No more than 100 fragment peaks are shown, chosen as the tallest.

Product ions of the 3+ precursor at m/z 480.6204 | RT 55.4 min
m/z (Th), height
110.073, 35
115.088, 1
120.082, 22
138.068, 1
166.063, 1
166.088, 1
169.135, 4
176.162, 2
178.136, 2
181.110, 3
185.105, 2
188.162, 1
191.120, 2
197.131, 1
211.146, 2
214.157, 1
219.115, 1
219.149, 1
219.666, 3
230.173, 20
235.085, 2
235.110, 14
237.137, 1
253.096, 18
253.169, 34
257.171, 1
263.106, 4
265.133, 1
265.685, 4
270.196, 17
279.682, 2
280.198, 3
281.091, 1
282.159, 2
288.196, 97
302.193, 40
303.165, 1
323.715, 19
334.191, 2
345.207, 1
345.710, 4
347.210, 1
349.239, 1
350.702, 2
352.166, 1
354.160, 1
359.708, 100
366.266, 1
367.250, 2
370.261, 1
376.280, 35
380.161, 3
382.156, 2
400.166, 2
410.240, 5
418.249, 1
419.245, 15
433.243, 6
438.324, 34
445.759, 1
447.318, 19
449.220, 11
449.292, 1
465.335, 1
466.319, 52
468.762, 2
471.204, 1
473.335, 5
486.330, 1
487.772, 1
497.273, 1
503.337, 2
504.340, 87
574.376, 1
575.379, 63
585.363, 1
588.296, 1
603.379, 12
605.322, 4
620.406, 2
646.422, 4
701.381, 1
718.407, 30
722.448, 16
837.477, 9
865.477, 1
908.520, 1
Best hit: LRPVHDFAGAK[TMT6plex], almost certain, 99%
Modifications: a TMT 6/10/11-plex tag on K11
Theoretical neutral mass: 1438.8248 Da
Explained intensity: 90%
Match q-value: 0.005
Protein match: 3-chloro-4-hydroxyphenylacetate reductive dehalogenase (cprA, P81594)
Position in protein: 59-69
Neutral mass: 1438.839 Da
Stretches of unproven order: L1-R2
Annotated peaks:
376.280 y1
447.318 y2
504.340 y3
575.379 y4
288.196 y4^2+
722.448 y5
837.477 y6
419.245 y6^2+
487.772 y7^2+
270.196 b2
367.250 b3
466.319 b4
603.379 b5
302.193 b5^2+
718.407 b6
359.708 b6^2+
865.477 b7
433.243 b7^2+
468.762 b8^2+
497.273 b9^2+
486.330 y3-H2O
279.682 y4-NH3^2+
410.240 y6-H2O^2+
253.169 b2-NH3
349.239 b3-H2O
449.292 b4-NH3
585.363 b5-H2O
701.381 b6-NH3
350.702 b6-H2O^2+
438.324 a4
169.135 internal PV-CO
191.120 internal FA-CO
197.131 internal PV
219.115 internal FA
235.110 internal DF-CO
237.137 internal VH
253.096 internal HD
263.106 internal DF
334.191 internal PVH
352.166 internal VHD
400.166 internal HDF
449.220 internal PVHD
471.204 internal HDFA
110.073 imm(H)
120.082 imm(F)
230.173 cleaved tag

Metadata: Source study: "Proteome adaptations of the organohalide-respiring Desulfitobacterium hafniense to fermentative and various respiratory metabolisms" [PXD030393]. Species: Desulfitobacterium hafniense DCB-2. Sample details: strain: DCB-2; material: cells; extract: OFF-Gel peptide fraction; fraction: 11. Enzyme: trypsin. Acquisition: HCD on Orbitrap Fusion Lumos.